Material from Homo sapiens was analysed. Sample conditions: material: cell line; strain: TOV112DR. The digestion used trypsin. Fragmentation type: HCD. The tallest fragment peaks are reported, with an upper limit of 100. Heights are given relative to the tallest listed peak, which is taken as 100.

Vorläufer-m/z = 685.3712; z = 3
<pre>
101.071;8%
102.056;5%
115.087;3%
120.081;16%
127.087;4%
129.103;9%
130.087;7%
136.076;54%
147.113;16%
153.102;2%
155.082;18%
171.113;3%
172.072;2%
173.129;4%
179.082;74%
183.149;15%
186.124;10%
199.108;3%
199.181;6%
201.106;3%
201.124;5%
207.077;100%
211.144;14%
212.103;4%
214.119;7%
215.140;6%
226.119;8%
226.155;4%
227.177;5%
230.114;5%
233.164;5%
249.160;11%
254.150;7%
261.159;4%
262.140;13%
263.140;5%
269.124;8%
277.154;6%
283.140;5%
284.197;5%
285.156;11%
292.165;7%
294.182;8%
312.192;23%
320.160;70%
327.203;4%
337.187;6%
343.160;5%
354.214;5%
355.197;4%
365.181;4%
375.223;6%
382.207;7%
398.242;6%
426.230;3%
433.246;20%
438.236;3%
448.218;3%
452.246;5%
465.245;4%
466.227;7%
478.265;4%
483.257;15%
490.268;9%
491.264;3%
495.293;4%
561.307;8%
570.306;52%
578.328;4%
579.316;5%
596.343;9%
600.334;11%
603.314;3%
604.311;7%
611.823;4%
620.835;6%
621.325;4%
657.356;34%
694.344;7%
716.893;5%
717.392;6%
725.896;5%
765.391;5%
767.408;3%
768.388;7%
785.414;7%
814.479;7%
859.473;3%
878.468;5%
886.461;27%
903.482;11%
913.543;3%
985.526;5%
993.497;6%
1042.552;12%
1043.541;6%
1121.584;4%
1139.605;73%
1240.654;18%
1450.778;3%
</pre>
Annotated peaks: y1 +K (147.113) | y2 +D (262.140) | y3 +I (375.223) | y5 +PQ (600.334) | y6 +G (657.356) | y7 +Q (785.414) | y8 +T (886.461) | y9 +V (985.526) | y10 +G (1042.552) | y11 +P (1139.605) | y11^2 (570.306) | y12 +T (1240.654) | y12^2 (620.835) | y14 +PL (1450.778) | y14^2 (725.896) | b1 +(+43.01)-Y (207.077) | b2 +I (320.160) | b3 +L (433.246) | b4 +G (490.268) | b5 +N (604.311) | y1-H2O (129.103) | y1-NH3 (130.087) | y7-H2O (767.408) | y7-NH3 (768.388) | y11-H2O (1121.584) | y11-H2O^2 (561.307) | y12-H2O^2 (611.823) | y14-H2O^2 (716.893) | y14-NH3^2 (717.392) | a1 (179.082) | a2 (292.165) | int(PG-CO) (127.087) | int(PG) (155.082) | int(LG) (171.113) | int(GN) (172.072) | int(VT-CO) (173.129) | int(PL-CO) (183.149) | int(TP) (199.108) | int(IL-CO) (199.181) | int(VT) (201.124) | int(PL) (211.144) | int(NP) (212.103) | int(LT) (215.140) | int(PQ) (226.119) | int(IL) (227.177) | int(TQ) (230.114) | int(PGV) (254.150) | int(GNP) (269.124) | int(QGP) (283.140) | int(ILG) (284.197) | int(LGN) (285.156) | int(PLT-H2O) (294.182) | int(PLT) (312.192) | int(TPGV) (355.197) | int(LGNP) (382.207) | int(ILGN) (398.242) | int(PGVTQ) (483.257) | immonium Q (101.071) | immonium Y (136.076)
Top candidate: (+43.01)-YILGNPLTPGVTQGPQIDK
Confidence in the match: firm
Modifications: carbamylation on the N-terminus; Precursor error: +3.6 ppm; Intensity explained: 80%; Bonds covered: 16 of 18; Protein's organism: Homo sapiens; Precursor neutral mass: 2053.092 Da; Order taken from the database: P6-L7, P15-Q16